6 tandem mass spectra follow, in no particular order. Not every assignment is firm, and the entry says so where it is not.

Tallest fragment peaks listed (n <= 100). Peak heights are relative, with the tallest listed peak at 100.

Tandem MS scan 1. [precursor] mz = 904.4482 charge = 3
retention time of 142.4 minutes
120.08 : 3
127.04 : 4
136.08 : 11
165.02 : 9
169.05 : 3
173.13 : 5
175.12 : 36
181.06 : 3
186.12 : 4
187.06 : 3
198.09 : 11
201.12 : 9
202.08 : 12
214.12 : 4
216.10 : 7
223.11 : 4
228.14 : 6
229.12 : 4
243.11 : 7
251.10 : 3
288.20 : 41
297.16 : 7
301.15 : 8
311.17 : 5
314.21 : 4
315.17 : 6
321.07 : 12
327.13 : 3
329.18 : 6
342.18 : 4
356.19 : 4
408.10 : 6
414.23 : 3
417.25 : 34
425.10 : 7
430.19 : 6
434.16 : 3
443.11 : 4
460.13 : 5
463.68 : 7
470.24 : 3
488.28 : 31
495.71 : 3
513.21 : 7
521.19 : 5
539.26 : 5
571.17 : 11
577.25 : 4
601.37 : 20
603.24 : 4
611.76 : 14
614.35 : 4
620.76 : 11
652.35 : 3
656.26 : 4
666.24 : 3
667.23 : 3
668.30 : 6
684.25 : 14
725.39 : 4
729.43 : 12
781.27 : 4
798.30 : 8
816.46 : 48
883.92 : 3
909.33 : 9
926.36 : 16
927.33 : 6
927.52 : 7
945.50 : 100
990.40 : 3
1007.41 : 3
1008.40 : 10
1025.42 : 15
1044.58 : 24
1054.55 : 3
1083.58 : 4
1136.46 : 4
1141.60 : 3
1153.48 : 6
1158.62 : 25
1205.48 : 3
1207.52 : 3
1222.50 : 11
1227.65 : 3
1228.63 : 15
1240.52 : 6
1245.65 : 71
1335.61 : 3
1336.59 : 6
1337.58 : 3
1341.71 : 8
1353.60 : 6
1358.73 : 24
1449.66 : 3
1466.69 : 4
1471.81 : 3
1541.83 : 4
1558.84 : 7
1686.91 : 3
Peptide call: (+43.01)-YSSQLAQMQC(+57.02)LISNVEAQLSEIR
Estimated probability: 90%
Could also be: none
Identified fragments: 945.50 [y8+] | 1245.65 [y11+] | 816.46 [y7+] | 288.20 [y2+] | 175.12 [y1+] | 417.25 [y3+] | 1158.62 [y10+] | 1358.73 [y12+] | 1044.58 [y9+] | 1228.63 [y11-NH3+] | 202.08 [internal SN] | 198.09 [internal SQ-H2O] | 1222.50 [b10-H2O+] | 136.08 [Imm-Y] | 201.12 [internal IS] | 301.15 [internal SNV] | 1341.71 [y12-NH3+] | 216.10 [internal SQ] | 297.16 [internal ISN-H2O] | 1240.52 [b10+] | 1353.60 [b11+] | 315.17 [internal ISN] | 430.19 [internal SNVE] | 329.18 [internal SQL] | 311.17 [internal SQL-H2O] | 173.13 [internal IS-CO] | 214.12 [internal NV] | 186.12 [internal NV-CO] | 314.21 [internal LIS] | 229.12 [internal VE] | 1466.69 [b12+] | 1227.65 [y11-H2O+] | 1471.81 [y13+] | 1449.66 [b12-NH3+]

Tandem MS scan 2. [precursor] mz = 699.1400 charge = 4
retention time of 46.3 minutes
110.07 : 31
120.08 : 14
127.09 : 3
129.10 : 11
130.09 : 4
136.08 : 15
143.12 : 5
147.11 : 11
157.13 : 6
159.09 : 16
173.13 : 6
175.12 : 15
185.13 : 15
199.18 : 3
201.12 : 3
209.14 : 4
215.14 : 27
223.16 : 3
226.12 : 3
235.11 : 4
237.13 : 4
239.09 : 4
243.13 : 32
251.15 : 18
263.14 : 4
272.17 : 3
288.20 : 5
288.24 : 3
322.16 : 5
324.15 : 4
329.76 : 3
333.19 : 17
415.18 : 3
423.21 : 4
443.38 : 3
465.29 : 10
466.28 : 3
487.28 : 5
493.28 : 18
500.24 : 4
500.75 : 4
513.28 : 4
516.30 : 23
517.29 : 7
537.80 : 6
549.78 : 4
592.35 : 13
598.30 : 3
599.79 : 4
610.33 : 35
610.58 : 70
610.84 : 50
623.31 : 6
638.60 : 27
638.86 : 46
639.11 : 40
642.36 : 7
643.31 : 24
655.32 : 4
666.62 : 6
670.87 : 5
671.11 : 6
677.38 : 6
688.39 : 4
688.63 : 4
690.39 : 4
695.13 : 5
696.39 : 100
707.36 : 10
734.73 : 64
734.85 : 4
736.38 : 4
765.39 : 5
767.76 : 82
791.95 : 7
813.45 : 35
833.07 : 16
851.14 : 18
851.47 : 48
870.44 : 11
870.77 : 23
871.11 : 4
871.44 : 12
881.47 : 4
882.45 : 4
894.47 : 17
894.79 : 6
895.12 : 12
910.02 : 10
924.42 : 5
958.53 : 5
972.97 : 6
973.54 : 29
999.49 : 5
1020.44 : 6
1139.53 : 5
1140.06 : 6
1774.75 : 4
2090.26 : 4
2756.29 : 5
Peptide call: LELHVDGPPPRPQLRATWSGAVLAGR
Estimated probability: 90%
Could also be: none
Identified fragments: 696.39 [y20+++] | 767.76 [y22+++] | 610.58 [y23++++ isotope] | 734.73 [y21+++] | 610.84 [y23++++ 2nd isotope] | 851.47 [y24+++ isotope] | 610.33 [y23++++] | 813.45 [y23+++] | 243.13 [b2+] | 110.07 [Imm-H] | 215.14 [a2+] | 851.14 [y24+++] | 493.28 [b4+] | 159.09 [Imm-W] | 175.12 [y1+] | 592.35 [b5+] | 910.02 [y17-NH3++] | 465.29 [a4+] | 707.36 [b6+] | 791.95 [y15++] | 517.29 [b14+++] | 677.38 [y19+++] | 958.53 [y18-NH3++] | 670.87 [y13-NH3++]

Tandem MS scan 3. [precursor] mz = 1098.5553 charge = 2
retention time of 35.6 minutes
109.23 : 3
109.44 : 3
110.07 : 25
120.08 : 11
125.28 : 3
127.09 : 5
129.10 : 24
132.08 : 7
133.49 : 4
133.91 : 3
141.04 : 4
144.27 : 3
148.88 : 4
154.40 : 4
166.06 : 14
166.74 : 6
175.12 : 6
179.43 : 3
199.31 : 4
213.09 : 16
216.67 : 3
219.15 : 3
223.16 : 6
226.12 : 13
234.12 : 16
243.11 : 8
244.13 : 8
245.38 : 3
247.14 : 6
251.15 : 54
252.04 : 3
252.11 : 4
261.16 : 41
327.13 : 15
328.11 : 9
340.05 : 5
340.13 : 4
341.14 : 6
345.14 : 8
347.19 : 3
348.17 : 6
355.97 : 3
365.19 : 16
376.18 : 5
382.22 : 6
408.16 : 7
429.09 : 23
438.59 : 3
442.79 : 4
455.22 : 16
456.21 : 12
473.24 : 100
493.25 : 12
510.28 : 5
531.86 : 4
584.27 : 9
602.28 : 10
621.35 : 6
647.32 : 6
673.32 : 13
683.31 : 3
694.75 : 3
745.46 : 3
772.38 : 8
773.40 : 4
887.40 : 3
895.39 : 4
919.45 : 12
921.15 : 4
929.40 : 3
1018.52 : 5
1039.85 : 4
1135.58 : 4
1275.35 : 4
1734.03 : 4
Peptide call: LHNQK(+43.01)TGQEVVFVAEPDNK
Estimated probability: 99%
Could also be: none
Identified fragments: 473.24 [y4+] | 251.15 [b2+] | 261.16 [y2+] | 110.07 [Imm-H] | 129.10 [y1-H2O+] | 365.19 [b3+] | 213.09 [internal PD] | 455.22 [y4-H2O+] | 327.13 [internal PDN] | 673.32 [y6+] | 919.45 [y8+] | 493.25 [b4+] | 456.21 [y4-NH3+] | 120.08 [Imm-F] | 602.28 [y5+] | 584.27 [y5-H2O+] | 243.11 [internal NQ] | 772.38 [y7+] | 244.13 [y2-NH3+] | 223.16 [a2+] | 247.14 [internal VF] | 348.17 [b3-NH3+] | 647.32 [b5-NH3+] | 376.18 [y3+] | 1018.52 [y9+] | 252.11 [internal HN] | 219.15 [internal VF-CO]

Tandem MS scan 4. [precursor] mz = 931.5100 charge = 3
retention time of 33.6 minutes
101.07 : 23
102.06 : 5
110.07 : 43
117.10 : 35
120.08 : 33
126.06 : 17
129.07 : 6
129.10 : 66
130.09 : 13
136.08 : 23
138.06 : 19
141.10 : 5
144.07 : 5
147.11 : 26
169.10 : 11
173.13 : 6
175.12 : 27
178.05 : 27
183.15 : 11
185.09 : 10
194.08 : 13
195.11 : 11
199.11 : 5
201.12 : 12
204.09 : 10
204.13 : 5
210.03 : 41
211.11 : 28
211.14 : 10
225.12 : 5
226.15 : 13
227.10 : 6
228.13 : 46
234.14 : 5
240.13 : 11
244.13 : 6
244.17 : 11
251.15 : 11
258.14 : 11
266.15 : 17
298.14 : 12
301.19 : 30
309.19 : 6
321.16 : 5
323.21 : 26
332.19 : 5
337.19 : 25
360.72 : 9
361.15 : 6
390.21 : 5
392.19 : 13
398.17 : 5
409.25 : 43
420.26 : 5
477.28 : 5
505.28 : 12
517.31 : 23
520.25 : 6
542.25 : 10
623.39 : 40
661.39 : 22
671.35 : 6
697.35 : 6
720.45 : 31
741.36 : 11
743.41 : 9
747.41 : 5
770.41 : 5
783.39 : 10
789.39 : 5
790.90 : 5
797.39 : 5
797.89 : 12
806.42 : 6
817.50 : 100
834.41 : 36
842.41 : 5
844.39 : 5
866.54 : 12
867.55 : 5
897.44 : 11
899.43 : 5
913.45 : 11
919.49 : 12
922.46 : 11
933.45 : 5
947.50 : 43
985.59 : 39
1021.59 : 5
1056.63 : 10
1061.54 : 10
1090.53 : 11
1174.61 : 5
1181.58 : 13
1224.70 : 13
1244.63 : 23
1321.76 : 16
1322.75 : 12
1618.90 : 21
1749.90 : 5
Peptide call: VQPGENSVLHLPEAPPAAPAPPPPKPGK
Estimated probability: 90%
Could also be: none
Identified fragments: 817.50 [y8+] | 129.10 [y1-H2O+] | 228.13 [b2+] | 110.07 [Imm-H] | 409.25 [y8++] | 623.39 [y6+] | 985.59 [y10+] | 720.45 [y7+] | 301.19 [y3+] | 211.11 [b2-NH3+] | 323.21 [internal PPK] | 147.11 [y1+] | 337.19 [internal APPA] | 517.31 [internal PPPPK] | 101.07 [Imm-Q] | 661.39 [y14++] | 1618.90 [y17+] | 266.15 [internal APP] | 1321.76 [y14+] | 130.09 [y1-NH3+] | 1224.70 [y13+] | 298.14 [internal PEA] | 505.28 [internal PPAAPA] | 240.13 [internal PAA] | 1061.54 [b10+] | 1056.63 [y11+] | 360.72 [y7++] | 398.17 [internal PGEN] | 1174.61 [b11+] | 420.26 [internal PPPK] | 102.06 [Imm-E] | 204.13 [y2+]

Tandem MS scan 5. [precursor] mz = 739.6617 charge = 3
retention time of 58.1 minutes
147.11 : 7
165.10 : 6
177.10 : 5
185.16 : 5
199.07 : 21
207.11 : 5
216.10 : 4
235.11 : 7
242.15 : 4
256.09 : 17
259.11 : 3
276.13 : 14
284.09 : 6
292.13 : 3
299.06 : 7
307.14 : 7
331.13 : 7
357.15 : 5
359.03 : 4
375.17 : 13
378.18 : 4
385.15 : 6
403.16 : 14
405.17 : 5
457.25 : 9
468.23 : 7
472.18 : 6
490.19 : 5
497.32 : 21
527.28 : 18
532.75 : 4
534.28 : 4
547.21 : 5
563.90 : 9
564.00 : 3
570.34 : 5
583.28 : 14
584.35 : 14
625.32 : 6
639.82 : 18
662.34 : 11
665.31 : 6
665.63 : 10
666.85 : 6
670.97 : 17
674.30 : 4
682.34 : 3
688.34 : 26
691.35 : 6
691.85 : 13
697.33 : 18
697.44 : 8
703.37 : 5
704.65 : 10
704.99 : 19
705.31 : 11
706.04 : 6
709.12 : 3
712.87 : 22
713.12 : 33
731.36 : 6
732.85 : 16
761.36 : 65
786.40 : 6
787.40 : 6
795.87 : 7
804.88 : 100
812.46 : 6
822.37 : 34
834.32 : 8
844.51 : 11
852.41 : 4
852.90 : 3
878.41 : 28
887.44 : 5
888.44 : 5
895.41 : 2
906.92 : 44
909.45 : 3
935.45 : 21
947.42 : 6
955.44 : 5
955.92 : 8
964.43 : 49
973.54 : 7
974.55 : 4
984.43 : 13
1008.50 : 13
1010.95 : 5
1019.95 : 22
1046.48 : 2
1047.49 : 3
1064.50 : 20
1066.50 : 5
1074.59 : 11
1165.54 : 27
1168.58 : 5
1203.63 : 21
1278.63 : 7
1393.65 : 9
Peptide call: (+42.01)-M(+15.99)TNGFSGADLTEIC(+57.02)QRAC(+57.02)K
Estimated probability: 99%
Could also be: none
Identified fragments: 804.88 [y14++] | 761.36 [y13++] | 906.92 [y16++] | 822.37 [y6+] | 878.41 [y15++] | 1165.54 [y9+] | 935.45 [y7+] | 1064.50 [y8+] | 697.33 [y11++] | 639.82 [y10++] | 732.85 [y12++] | 583.28 [y9++] | 403.16 [internal EIC(+57.02)] | 662.34 [y5+] | 1393.65 [y11+] | 955.92 [b17++] | 235.11 [internal FS] | 147.11 [y1+] | 331.13 [internal SGAD] | 1278.63 [y10+] | 307.14 [y2+] | 468.23 [y7++] | 795.87 [y14-H2O++] | 207.11 [internal FS-CO] | 534.28 [y4+] | 378.18 [y3+] | 532.75 [y8++] | 216.10 [internal TN] | 292.13 [internal GFS] | 1047.49 [y8-H2O+ isotope] | 1046.48 [y8-H2O+]
Likely co-fragmented peptide: FQETEFLSPPRK/2 at m/z 739.89, with 276.13 [b2+] | 405.17 [b3+] | 497.32 [y4+] | 584.35 [y5+] | 697.44 [y6+] | 844.51 [y7+] | 895.41 [b7+] | 973.54 [y8+] | 1074.59 [y9+] | 1203.63 [y10+]

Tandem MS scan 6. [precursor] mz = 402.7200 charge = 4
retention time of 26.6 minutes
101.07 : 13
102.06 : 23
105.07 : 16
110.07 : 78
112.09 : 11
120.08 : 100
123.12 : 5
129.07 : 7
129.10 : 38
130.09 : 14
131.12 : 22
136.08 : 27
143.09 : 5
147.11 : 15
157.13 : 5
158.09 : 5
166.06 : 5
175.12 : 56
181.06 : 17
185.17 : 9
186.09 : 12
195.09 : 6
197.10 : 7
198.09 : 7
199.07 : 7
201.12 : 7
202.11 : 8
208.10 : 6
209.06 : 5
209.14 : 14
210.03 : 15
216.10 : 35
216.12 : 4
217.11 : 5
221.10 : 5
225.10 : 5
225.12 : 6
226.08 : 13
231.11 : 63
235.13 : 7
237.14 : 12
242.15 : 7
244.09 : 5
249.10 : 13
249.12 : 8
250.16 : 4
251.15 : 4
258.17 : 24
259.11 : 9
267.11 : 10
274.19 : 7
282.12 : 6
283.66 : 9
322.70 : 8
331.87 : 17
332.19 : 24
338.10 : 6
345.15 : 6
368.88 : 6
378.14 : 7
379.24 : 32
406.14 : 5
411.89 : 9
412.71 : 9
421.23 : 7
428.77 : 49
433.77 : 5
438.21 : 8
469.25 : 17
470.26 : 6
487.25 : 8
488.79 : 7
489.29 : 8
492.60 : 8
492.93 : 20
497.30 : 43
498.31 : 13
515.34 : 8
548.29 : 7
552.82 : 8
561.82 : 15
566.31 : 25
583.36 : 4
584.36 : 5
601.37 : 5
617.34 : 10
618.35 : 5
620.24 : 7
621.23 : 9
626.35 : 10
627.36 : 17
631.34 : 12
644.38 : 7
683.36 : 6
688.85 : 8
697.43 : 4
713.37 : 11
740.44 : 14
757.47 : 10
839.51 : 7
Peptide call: LQNEEHVIEALRR selected as M+1
Estimated probability: 65%
Could also be: LQN(+0.98)EEHVIEALRR (confidence 25%)
Identified fragments (best match): 110.07 [Imm-H] | 175.12 [y1+] | 428.77 [y7++] | 497.30 [y8++] | 379.24 [y6++] | 258.17 [y4++] | 102.06 [Imm-E] | 627.36 [y5-NH3+] | 331.87 [y8+++] | 561.82 [y9++] | 740.44 [y6-NH3+] | 498.31 [y4-NH3+] | 101.07 [Imm-Q] | 112.09 [Imm-R-NH3] | 617.34 [y10-H2O++] | 626.35 [y10++] | 757.47 [y6+] | 552.82 [y9-H2O++] | 515.34 [y4+] | 322.70 [y5++] | 489.29 [y8-NH3++ isotope] | 488.79 [y8-NH3++] | 839.51 [y7-NH3+] | 242.15 [b2+] | 644.38 [y5+] | 225.12 [b2-NH3+] | 683.36 [y11++] | 158.09 [y1-NH3+]

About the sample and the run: This sample is of Homo sapiens origin. Peptides were generated by digestion with trypsin. Tandem mass spectra were obtained by HCD.